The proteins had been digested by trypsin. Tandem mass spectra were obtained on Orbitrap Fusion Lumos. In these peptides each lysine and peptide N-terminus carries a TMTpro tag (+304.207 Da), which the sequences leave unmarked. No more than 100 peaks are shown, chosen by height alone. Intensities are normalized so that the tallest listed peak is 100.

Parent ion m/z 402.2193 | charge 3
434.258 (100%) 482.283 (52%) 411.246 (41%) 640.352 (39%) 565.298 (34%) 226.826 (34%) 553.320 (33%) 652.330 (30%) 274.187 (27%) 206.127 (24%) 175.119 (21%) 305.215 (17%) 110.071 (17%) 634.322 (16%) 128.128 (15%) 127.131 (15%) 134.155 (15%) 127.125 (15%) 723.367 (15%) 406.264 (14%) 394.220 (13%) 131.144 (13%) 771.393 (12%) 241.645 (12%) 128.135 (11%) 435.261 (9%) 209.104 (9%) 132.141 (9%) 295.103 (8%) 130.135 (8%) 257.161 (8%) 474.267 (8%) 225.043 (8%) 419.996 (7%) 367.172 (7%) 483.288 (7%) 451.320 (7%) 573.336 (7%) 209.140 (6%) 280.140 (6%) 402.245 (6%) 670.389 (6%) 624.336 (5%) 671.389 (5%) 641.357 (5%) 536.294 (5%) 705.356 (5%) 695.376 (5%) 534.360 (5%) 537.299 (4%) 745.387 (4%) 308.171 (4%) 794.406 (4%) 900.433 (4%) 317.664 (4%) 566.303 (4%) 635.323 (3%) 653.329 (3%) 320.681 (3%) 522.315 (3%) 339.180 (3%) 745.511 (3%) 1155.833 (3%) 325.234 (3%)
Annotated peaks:
175.12 → y1+
274.19 → y2+
411.25 → y3+
206.13 → y3++
482.28 → y4+
241.65 → y4++
553.32 → y5+
640.35 → y6+
320.68 → y6++
771.39 → y7+
434.26 → b1+
565.30 → b2+
652.33 → b3+
723.37 → b4+
794.41 → b5+
257.16 → y2-NH3+
394.22 → y3-NH3+
536.29 → y5-NH3+
634.32 → b3-H2O+
705.36 → b4-H2O+
406.26 → a1+
624.34 → a3+
695.38 → a4+
209.10 → internal AH
280.14 → internal AAH
308.17 → internal AHV
367.17 → internal SAAH
110.07 → H immonium
305.22 → intact tag
127.13 → reporter ion
127.13 → reporter ion
128.13 → reporter ion
128.14 → reporter ion
130.14 → reporter ion
131.14 → reporter ion
132.14 → reporter ion
134.16 → reporter ion
435.26 → b1+ isotope
483.29 → y4+ isotope
566.30 → b2+ isotope
635.32 → b3-H2O+ isotope
641.36 → y6+ isotope
653.33 → b3+ isotope
Best match: EMSAAHVR
Match confidence: confident
Not ruled out: none close
Monoisotopic mass: 1203.6355 Da
Bond coverage: 7 of 7
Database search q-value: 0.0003
Measured neutral mass: 1203.636 Da